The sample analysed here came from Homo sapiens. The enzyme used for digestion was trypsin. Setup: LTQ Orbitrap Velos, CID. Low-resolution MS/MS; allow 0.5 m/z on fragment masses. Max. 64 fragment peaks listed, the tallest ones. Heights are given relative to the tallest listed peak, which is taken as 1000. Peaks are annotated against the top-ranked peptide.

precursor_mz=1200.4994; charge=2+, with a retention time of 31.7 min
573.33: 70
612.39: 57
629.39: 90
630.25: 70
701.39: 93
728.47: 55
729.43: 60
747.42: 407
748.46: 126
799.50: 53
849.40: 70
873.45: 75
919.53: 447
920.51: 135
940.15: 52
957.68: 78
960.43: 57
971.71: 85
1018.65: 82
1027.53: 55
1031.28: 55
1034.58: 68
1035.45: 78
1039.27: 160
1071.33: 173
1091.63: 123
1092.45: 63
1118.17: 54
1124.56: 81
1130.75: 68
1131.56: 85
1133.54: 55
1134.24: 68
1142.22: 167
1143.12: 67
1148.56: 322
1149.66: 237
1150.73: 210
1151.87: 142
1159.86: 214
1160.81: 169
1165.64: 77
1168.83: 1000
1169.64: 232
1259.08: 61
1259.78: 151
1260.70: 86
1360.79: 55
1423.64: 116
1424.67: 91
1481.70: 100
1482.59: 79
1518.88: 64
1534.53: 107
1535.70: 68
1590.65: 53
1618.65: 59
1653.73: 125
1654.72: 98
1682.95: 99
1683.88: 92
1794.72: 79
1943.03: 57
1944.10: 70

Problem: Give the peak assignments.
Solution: 573.33 is b5-NH3, 701.39 is b6-NH3, 729.43 is y8-H2O, 747.42 is y8, 748.46 is y8 isotope, 849.40 is b7, 919.53 is y10, 920.51 is y10 isotope, 960.43 is b8-NH3, 971.71 is y19^2+, 1034.58 is y11, 1035.45 is y20^2+, 1071.33 is y21^2+, 1091.63 is y12, 1092.45 is y12 isotope, 1124.56 is b9, 1142.22 is b22^2+, 1148.56 is y13, 1149.66 is y13 isotope, 1423.64 is y15, 1424.67 is y15 isotope, 1481.70 is b13, 1482.59 is b13 isotope, 1653.73 is b15, 1654.72 is b15 isotope, 1682.95 is y17, 1683.88 is y17 isotope

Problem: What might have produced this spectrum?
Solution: MQAQMQMQM(+15.99)QGGDGDGGALGHHV
Match confidence: 0.95

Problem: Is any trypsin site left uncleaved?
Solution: None were missed.

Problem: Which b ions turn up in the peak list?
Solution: b7, b9, b13, b15 and b22.

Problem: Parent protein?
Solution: Septin-2 (SEPTIN2, Q15019), residues 339 to 361.

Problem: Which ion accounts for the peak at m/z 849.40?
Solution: The signal at m/z 849.40 is annotated b7: the first 7 residues (MQAQMQM), charge 1+.